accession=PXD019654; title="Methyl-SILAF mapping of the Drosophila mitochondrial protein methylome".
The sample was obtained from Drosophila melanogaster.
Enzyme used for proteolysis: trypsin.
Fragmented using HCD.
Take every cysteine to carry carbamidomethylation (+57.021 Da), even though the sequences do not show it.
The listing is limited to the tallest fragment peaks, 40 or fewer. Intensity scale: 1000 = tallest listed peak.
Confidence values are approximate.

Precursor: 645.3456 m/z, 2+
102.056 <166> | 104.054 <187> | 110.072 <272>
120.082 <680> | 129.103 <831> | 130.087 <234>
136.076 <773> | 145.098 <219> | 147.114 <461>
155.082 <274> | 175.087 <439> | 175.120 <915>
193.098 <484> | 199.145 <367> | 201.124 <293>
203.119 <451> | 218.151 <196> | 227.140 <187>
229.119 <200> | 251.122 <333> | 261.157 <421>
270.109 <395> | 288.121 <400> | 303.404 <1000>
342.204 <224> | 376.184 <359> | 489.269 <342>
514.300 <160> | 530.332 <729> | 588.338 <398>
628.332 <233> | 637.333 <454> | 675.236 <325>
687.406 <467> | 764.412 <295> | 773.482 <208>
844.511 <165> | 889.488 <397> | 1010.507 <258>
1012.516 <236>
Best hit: ATDLW[Oxidation]VVIDNK
ID confidence: strong, 90%
Formula: C58H92N14O19 | Share of listed intensity explained: 34% | Bond coverage: 8 of 10 | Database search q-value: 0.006
Peak labels: y1-H2O+ 129.103, y6+ 687.406, y1+ 147.114, y2+ 261.157, b3+ 288.121, y5+ 588.338, y7+ 889.488, b3-H2O+ 270.109, y3+ 376.184, y4+ 489.269, b2-H2O+ 155.082, y1-NH3+ 130.087, a2+ 145.098